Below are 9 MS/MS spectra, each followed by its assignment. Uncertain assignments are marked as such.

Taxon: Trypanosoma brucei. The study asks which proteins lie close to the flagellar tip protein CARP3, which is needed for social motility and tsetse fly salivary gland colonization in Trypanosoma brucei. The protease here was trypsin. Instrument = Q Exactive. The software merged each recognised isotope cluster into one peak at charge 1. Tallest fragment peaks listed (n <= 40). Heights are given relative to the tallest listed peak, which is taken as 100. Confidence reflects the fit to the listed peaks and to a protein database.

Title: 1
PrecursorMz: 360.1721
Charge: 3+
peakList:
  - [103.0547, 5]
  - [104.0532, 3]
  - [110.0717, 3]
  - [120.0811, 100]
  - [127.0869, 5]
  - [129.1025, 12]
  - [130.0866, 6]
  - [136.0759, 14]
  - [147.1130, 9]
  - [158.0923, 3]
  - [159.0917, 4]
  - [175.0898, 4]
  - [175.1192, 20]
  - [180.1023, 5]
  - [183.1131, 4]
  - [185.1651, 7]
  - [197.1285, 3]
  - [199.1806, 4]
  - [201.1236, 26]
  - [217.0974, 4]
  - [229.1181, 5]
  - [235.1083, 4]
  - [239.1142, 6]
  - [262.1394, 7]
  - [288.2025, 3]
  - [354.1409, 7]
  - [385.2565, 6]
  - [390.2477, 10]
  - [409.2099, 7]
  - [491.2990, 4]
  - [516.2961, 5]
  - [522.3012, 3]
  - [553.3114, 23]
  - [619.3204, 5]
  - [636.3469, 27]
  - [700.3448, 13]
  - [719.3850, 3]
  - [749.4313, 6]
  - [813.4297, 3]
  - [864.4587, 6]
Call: none found

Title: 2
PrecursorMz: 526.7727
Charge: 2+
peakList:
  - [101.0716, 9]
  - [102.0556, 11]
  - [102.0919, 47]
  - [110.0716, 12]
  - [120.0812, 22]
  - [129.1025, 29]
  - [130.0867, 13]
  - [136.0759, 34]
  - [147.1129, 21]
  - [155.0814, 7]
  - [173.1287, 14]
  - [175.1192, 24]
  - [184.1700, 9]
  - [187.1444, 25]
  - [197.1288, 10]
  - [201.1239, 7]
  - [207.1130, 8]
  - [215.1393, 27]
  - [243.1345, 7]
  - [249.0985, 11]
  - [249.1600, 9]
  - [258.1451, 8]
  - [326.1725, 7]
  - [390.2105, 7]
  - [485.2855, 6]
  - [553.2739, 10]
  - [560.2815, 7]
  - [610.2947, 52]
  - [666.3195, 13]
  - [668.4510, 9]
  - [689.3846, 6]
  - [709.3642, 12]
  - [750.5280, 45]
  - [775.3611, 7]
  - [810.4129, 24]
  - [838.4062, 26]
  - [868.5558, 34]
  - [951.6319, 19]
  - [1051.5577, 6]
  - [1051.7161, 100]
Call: ELTVGYASGR (prob. 98%)
Calculated mass: 1051.5298 Da
Explained intensity: 30%
Backbone bonds with an ion: 6 of 9
Protein: Uncharacterized protein (Tb11.01.2200, Q383N6)
Protein positions: 254-263
Fragment ions: a1 102.06, Y immonium 136.08, y1 175.12, a2 215.14, b2 243.13, internal TVG 258.15, b3-H2O 326.17, y4 390.21, y5 553.27, y6 610.29, y7 709.36, y8 810.41

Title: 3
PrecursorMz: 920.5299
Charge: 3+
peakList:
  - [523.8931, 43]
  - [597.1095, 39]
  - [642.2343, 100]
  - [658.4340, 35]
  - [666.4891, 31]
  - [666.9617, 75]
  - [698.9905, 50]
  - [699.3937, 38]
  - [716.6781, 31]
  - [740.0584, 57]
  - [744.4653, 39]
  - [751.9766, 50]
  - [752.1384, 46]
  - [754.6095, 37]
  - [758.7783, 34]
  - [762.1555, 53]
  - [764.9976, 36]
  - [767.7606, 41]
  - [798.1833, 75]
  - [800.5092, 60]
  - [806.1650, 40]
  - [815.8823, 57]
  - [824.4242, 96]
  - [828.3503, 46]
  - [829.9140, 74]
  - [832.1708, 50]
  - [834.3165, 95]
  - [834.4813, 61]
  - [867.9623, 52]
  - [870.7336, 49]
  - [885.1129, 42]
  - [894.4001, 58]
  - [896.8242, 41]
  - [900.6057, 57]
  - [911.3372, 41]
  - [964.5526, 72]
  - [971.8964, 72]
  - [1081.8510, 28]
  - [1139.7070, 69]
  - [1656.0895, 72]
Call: unassigned

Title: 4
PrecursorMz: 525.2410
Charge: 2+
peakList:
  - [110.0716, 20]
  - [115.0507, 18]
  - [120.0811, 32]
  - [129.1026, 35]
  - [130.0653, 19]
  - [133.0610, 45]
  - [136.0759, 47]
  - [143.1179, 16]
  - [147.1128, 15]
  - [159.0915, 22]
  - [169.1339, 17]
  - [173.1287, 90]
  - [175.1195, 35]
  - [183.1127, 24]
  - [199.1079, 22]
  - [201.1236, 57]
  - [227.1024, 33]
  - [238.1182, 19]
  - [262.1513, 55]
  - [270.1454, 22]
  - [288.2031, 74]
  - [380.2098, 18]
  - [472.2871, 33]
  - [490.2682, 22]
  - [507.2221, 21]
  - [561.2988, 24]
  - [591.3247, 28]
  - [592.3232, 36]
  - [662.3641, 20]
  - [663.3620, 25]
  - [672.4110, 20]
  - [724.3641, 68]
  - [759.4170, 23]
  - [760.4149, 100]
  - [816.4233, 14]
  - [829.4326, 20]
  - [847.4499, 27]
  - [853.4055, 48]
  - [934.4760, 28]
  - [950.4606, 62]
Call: no confident match

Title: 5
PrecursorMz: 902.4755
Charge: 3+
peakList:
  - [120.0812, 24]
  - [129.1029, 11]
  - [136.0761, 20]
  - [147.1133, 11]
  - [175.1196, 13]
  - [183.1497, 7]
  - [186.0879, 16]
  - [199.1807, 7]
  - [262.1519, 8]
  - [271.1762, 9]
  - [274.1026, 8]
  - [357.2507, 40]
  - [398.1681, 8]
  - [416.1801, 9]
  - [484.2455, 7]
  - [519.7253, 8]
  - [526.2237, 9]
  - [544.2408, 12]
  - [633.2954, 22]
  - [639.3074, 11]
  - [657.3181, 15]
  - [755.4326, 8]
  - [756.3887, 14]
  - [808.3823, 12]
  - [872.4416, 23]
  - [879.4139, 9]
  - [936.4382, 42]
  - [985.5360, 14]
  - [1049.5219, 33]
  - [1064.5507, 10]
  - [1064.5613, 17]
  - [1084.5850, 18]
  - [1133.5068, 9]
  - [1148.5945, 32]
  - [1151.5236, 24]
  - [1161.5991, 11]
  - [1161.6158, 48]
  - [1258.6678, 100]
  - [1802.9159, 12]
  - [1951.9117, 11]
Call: EAFAALQQAYQLLPPPGSGNIVQHR (prob. 60%)
Fragment ions: F immonium 120.08, Y immonium 136.08, y1 175.12, y10 1064.56, y11 1161.62, y12 1258.67

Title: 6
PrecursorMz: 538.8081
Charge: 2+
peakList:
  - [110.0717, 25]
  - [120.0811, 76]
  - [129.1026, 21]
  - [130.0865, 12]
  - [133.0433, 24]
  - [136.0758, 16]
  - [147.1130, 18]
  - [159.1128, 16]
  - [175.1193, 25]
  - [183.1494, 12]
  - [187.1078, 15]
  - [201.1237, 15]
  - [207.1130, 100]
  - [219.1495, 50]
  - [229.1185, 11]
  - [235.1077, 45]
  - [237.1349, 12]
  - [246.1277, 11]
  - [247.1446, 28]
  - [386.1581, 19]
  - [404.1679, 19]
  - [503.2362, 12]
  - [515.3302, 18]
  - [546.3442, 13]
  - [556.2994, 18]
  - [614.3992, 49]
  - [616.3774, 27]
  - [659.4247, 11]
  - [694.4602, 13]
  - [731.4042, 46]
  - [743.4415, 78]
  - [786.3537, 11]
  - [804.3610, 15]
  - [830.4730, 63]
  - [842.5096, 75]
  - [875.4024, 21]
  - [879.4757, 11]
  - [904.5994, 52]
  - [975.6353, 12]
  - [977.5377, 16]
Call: SFVEVNILR (prob. 95%)
Calculated mass: 1075.6026 Da
Explained intensity: 50%
Backbone bonds with an ion: 5 of 8
Protein: Phospholipid-transporting ATPase, putative (Tb11.52.0018, Q382N5)
Protein positions: 17-25
Fragment ions: F immonium 120.08, y1 175.12, internal VE-CO 201.12, a2 207.11, internal FV-CO 219.15, internal VE 229.12, b2 235.11, internal FV 247.14, y4 515.33, y5 614.40, y6 743.44, y7 842.51

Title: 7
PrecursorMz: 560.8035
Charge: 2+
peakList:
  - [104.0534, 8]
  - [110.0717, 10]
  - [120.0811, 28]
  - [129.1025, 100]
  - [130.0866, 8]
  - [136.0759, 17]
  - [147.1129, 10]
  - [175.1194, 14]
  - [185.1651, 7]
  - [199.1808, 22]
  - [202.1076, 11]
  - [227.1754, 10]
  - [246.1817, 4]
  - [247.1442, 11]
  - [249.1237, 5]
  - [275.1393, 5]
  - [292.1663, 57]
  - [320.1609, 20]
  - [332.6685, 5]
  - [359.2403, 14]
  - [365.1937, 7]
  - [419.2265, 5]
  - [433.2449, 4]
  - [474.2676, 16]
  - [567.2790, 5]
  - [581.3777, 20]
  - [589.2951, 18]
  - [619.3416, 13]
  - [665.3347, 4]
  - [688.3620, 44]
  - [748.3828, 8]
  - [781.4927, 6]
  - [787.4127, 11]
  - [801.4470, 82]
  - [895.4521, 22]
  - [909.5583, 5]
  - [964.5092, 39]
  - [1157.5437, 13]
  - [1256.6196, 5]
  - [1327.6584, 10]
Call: YVGISPLTDR (prob. 40%)
Fragment ions: Y immonium 136.08, y1 175.12, a3 292.17, b3 320.16, b4 433.24, y6 688.36, y7 801.45

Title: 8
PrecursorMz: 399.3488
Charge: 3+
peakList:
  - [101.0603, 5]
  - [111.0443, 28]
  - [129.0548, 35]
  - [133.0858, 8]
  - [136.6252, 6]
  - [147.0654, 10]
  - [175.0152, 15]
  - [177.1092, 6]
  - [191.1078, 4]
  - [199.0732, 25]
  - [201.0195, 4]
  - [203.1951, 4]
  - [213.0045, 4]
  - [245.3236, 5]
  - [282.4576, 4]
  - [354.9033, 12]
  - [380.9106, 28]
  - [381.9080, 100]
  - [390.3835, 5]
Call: no reliable match

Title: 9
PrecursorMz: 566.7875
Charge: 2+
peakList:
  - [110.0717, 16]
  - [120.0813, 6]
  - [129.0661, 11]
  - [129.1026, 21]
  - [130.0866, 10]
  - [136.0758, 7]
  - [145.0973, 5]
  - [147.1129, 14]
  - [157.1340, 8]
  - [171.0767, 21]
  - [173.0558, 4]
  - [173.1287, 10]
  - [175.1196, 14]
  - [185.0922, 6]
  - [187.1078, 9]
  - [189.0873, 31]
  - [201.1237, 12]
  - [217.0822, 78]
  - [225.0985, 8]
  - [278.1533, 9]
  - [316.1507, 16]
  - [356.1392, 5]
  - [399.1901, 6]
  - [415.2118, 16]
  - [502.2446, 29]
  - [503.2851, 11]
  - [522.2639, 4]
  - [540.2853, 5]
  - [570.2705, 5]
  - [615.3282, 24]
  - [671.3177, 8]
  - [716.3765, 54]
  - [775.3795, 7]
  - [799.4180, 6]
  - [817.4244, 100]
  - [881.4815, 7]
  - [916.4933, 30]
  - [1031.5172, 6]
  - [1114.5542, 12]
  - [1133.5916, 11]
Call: QLC[+57.0215]EVPTTGK (prob. 60%)
Fragment ions: y1-H2O 129.10, y1-NH3 130.09, y1 147.11, y2-NH3 187.11, y5 503.29